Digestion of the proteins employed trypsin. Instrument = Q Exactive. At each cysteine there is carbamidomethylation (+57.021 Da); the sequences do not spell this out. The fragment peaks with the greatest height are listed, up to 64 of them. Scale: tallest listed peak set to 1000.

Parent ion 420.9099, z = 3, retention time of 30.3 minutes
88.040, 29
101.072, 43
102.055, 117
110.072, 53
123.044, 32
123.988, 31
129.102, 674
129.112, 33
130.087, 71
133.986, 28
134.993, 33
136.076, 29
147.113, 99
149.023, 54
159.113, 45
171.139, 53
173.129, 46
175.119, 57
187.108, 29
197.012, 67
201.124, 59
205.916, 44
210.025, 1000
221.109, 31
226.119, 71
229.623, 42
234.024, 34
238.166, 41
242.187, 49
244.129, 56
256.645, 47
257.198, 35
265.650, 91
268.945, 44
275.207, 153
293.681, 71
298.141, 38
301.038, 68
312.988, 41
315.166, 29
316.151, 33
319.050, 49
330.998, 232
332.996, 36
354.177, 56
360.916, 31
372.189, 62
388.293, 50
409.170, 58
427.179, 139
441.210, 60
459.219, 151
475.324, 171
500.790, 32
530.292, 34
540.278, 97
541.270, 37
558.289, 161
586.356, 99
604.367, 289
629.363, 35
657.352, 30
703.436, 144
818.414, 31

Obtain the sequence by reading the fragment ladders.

Precursor neutral mass is 1259.708 Da (m/z 420.9099, charge state 3+).

y-ion series, C-terminus onward, starting at 19.018 (water plus a proton):
y1 147.113: +128.095 = K
y2 275.207: +128.094 = K
y3 388.293: +113.086 = L/I
y4 475.324: +87.031 = S
y5 604.367: +129.043 = E
y6 703.436: +99.069 = V
Remainder from the last y ion to MH+: 557.28 = residues not identified by this step

Series: b; read from: N-terminus; start: a proton (1.007):
b2 244.129: +243.122 = possibly D + K, or R + S (order not shown)
b3 372.189: +128.060 = Q
b4 459.219: +87.030 = S
b5 558.289: +99.070 = V
b6 657.352: +99.063 = V

Sequence with mass gaps: <gap 243.122>QSVVESLKK. L stands for leucine or isoleucine, which have the same mass.

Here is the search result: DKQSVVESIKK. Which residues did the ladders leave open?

- DK: calculated 243.122, observed 243.122
Its calculated mass is 1259.709 Da, and the precursor gives 1259.708.

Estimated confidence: almost certain
Identified fragments:
147.113	y1
275.207	y2
388.293	y3
475.324	y4
238.166	y4^2+
604.367	y5
703.436	y6
244.129	b2
372.189	b3
459.219	b4
558.289	b5
657.352	b6
129.102	y1-18
130.087	y1-17
257.198	y2-18
586.356	y5-18
293.681	y5-18^2+
500.790	y9-17^2+
226.119	b2-18
354.177	b3-18
441.210	b4-18
221.109	b4-18^2+
540.278	b5-18
88.040	a1
530.292	a5
629.363	a6
298.141	internal VES-18
315.166	internal QSV
316.151	internal VES
101.072	immonium Q
102.055	immonium E